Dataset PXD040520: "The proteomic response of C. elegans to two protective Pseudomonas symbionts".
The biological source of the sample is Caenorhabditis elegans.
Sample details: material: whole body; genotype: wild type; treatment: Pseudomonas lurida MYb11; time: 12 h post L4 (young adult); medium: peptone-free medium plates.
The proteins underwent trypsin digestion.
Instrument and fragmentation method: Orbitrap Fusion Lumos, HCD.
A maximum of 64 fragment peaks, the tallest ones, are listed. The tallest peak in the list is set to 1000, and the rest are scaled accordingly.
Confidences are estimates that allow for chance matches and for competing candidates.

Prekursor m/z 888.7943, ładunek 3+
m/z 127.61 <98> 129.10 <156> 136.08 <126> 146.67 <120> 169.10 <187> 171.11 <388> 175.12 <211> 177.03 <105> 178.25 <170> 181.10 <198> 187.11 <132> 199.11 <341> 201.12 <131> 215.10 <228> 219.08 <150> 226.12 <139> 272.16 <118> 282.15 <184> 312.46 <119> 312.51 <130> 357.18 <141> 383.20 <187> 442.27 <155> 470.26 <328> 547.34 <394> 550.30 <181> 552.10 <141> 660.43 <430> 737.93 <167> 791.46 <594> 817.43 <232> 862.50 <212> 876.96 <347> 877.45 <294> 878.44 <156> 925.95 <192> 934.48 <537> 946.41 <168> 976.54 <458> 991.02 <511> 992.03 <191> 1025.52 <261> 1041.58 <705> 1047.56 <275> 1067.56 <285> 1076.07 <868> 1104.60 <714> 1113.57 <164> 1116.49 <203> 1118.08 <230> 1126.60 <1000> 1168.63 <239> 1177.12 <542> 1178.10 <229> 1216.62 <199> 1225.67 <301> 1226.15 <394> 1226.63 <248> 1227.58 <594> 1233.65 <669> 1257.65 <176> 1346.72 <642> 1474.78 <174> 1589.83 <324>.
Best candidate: VDPTTGLIDYDKLEQNAMLFRPK, 0.99
Mods: none; Formula: C119H190N30O37S; Bonds covered: 18 of 22; Protein match: Serine hydroxymethyltransferase (mel-32, P50432); Location: 200-222; Protein's organism: Caenorhabditis elegans; Measured neutral mass: 2663.361 Da
Explained peaks:
129.10 → y1-H2O
136.08 → Imm-Y
171.11 → int GL
181.10 → int PT-H2O
187.11 → a2
199.11 → int PT
215.10 → b2
272.16 → int TGL
357.18 → int PTTG
470.26 → int PTTGL
547.34 → y4
660.43 → y5
737.93 → y12++
791.46 → y6
817.43 → y21+++
862.50 → y7
876.96 → y14++
925.95 → y15-NH3++
934.48 → y15++
976.54 → y8
991.02 → y16++
1047.56 → y17++
1067.56 → y18-NH3++
1076.07 → y18++
1104.60 → y9
1118.08 → y19-NH3++
1126.60 → y19++
1177.12 → y20++
1216.62 → y10-NH3
1233.65 → y10
1346.72 → y11
1589.83 → y13